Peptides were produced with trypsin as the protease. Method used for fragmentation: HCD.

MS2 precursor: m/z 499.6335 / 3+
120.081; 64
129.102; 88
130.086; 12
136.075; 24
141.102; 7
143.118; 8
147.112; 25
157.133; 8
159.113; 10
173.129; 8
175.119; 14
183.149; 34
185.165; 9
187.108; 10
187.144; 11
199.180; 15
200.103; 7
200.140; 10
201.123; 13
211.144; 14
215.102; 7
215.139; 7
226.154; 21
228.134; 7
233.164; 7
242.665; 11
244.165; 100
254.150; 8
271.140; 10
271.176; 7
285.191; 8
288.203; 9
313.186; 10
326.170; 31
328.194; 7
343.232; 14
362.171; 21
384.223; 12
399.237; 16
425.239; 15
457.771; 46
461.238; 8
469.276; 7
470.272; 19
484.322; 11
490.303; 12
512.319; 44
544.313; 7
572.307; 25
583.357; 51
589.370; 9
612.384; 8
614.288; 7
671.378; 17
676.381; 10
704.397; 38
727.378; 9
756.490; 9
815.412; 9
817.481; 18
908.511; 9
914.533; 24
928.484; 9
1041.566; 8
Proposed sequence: AKAGAIAPLDVFVPK (confidence 0.99)
Mods: none
Monoisotopic mass: 1495.8762 Da
Explained intensity: 74%
Cleavages seen: 13 of 14
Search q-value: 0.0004
Specificity: one end was not made by the enzyme
Annotated peaks:
147.112	y_1
244.165	y_2
343.232	y_3
490.303	y_4
589.370	y_5
704.397	y_6
817.481	y_7
914.533	y_8
457.771	y_8++
200.140	b_2
271.176	b_3
328.194	b_4
399.237	b_5
512.319	b_6
583.357	b_7
908.511	b_10
129.102	y_1-H2O
130.086	y_1-NH3
226.154	y_2-H2O
254.150	b_3-NH3
484.322	a_6
183.149	int(PL-CO)
187.108	int(DV-CO)
200.103	int(AGA)
211.144	int(PL)
215.102	int(DV)
313.186	int(AGAI)
326.170	int(PLD)
362.171	int(DVF)
425.239	int(PLDV)
461.238	int(DVFV)
572.307	int(PLDVF)
671.378	int(PLDVFV)
120.081	F immonium